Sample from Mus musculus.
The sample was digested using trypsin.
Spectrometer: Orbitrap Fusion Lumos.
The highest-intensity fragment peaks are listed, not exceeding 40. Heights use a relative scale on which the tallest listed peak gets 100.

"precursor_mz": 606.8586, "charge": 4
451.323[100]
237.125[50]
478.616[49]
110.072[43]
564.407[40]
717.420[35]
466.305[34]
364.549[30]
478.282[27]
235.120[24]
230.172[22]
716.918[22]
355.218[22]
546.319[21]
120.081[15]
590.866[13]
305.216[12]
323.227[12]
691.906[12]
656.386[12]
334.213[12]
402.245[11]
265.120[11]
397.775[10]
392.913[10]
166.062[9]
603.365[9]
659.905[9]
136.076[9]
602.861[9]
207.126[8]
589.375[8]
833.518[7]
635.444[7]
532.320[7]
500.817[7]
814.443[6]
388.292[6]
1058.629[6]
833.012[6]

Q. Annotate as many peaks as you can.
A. 451.323 [y_1 +K(tmtpro)]; 564.407 [y_2 +I]; 635.444 [y_3 +A]; 397.775 [b_2++ +(tmtpro)-GK(tmtpro)]; 466.305 [b_3++ +H]; 546.319 [b_4++ +C(cam)]; 364.549 [b_4+++]; 602.861 [b_5++ +I]; 402.245 [b_5+++]; 716.918 [b_7++ +LD]; 478.282 [b_7+++]; 110.072 [imm. H]; 305.216 [whole tag]; 603.365 [b_5++ isotope]; 717.420 [b_7++ isotope]

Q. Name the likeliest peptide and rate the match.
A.
- (tmtpro)-GK(tmtpro)HC(cam)ILDVSGNAIK(tmtpro) (prob. 90%)

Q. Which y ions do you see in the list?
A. y1, y2 and y3.

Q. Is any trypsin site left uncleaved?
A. No cut occurred after K2, so the count is 1.

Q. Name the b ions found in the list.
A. b2, b3, b4, b5 and b7.

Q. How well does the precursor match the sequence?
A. m/z (calc) = 606.8608; error = -3.6 ppm.